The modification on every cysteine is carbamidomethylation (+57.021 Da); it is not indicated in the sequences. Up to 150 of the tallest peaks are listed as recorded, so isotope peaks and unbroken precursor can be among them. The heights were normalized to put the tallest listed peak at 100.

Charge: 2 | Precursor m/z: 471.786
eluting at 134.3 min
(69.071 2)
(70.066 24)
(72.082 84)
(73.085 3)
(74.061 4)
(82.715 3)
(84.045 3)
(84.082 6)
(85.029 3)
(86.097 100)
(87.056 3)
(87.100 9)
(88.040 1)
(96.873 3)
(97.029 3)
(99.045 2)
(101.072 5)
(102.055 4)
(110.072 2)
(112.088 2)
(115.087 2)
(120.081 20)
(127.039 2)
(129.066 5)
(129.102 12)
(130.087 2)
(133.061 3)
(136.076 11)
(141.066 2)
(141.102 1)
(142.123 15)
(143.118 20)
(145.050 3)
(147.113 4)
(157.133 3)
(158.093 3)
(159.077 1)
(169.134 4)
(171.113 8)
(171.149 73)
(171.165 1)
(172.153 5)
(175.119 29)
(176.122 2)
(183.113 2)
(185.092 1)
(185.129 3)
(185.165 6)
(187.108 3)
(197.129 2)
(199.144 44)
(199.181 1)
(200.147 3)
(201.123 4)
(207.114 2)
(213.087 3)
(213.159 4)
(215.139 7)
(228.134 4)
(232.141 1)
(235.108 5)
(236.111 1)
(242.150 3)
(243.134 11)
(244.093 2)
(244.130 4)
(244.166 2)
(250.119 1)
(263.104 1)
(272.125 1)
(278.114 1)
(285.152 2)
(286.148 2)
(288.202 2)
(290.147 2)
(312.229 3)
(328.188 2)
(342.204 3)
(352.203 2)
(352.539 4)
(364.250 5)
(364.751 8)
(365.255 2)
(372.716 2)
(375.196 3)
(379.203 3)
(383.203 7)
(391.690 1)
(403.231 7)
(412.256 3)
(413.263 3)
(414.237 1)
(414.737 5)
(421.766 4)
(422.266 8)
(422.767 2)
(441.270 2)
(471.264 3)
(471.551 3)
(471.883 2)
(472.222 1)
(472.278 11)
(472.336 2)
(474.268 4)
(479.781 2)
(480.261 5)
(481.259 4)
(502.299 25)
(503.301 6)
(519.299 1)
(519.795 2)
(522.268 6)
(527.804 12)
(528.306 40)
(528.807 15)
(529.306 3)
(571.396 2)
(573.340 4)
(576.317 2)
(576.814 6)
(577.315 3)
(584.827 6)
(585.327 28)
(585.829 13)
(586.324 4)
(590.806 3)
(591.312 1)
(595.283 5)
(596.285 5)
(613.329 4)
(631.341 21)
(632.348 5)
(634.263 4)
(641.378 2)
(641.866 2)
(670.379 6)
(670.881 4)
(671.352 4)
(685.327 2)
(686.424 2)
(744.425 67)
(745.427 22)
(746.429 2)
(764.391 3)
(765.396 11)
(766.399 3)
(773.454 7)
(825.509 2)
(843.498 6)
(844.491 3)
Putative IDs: {"VVLEVLDR": 0.99}
Mods: none
Formula: C42H75N11O13
Bonds covered: 7 of 7
Interpreted peaks: y1 (175.119) | y2 (290.147) | y3 (403.231) | y4 (502.299) | y5 (631.341) | y6 (744.425) | y6++ (372.716) | y7 (843.498) | b2 (199.144) | b3 (312.229) | b4 (441.270) | y1-NH3 (158.093) | y5-H2O (613.329) | a2 (171.149) | internal-VL-CO (185.165) | internal-VL (213.159) | internal-LE-CO (215.139) | internal-LE (243.134) | internal-VLD (328.188) | internal-VLE (342.204) | immonium V (72.082) | immonium E-H2O (84.045) | immonium L/I (86.097) | immonium D (88.040) | immonium E (102.055) | immonium R-NH3 (112.088) | immonium V isotope (73.085) | immonium L/I isotope (87.100) | a2 isotope (172.153) | y1 isotope (176.122) | b2 isotope (200.147) | y4 isotope (503.301) | y5 isotope (632.348) | y6 isotope (745.427) | y6 2nd isotope (746.429)

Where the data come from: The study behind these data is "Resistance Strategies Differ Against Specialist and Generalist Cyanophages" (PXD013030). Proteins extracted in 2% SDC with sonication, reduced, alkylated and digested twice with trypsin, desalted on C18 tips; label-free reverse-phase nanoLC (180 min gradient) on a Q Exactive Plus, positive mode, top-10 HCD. Sample conditions: organism: Synechococcus; treatment: cyanophage infection. Proteolysis was carried out with trypsin. Dissociation method: HCD.